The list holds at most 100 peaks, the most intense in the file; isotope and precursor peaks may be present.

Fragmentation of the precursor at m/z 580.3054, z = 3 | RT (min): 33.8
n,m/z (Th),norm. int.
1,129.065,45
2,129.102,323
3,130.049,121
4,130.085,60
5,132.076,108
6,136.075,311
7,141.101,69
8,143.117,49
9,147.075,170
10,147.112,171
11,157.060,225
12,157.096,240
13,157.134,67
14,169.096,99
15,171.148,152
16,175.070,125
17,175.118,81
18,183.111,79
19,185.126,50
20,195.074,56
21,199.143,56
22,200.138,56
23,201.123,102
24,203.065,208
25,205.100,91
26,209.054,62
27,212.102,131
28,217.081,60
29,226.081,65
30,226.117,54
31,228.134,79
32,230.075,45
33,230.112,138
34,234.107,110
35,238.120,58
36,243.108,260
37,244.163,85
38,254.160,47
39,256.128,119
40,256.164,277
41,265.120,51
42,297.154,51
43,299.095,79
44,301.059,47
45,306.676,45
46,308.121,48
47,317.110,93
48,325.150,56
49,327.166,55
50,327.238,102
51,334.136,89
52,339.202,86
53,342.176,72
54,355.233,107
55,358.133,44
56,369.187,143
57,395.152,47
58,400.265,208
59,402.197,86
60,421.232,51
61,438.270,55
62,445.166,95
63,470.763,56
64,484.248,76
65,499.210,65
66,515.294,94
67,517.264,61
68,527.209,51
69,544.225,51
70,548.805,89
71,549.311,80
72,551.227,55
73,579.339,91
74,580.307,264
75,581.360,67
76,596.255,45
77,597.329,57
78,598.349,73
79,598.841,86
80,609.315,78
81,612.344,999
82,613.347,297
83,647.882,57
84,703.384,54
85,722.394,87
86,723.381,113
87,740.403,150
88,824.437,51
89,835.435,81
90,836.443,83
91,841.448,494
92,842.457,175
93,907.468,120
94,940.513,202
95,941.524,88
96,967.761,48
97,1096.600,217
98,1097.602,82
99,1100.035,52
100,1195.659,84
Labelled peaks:
147.112	y1
244.163	y2
400.265	y3
515.294	y4
612.344	y5
306.676	y5++
740.403	y6
841.448	y7
421.232	y7++
940.513	y8
470.763	y8++
1096.600	y10
548.805	y10++
1195.659	y11
598.349	y11++
647.882	y12++
203.065	b2
317.110	b3
445.166	b4
544.225	b5
129.102	y1-H2O
130.085	y1-NH3
722.394	y6-H2O
723.381	y6-NH3
824.437	y7-NH3
703.384	y13-NH3++
299.095	b3-H2O
527.209	b5-NH3
175.070	a2
580.307	precursor+++
256.164	int(VVG)
327.166	int(TQP)
342.176	int(NQV)
355.233	int(VVGV)
358.133	int(DNQ)
369.187	int(PDR)
549.311	y10++ isotope
613.347	y5 isotope
842.457	y7 isotope
941.524	y8 isotope
1097.602	y10 isotope
Proposed peptide: SDNQVVGVVTQPDRPK
Confidence: very high
PTMs: none | Precursor mass error: -3.8 ppm | Intensity explained: 54% | Bond coverage: 13 of 15 | Source protein: Methionyl-tRNA formyltransferase (fmt, A0A0K2G7B3) | Species: Nitrospira moscoviensis | Residues whose order the peaks leave open: S1-D2, G7-V8

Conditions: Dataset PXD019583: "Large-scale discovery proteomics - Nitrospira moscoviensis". The sample under study is from Nitrospira moscoviensis. The proteins had been digested by trypsin. The spectra were recorded on Q Exactive.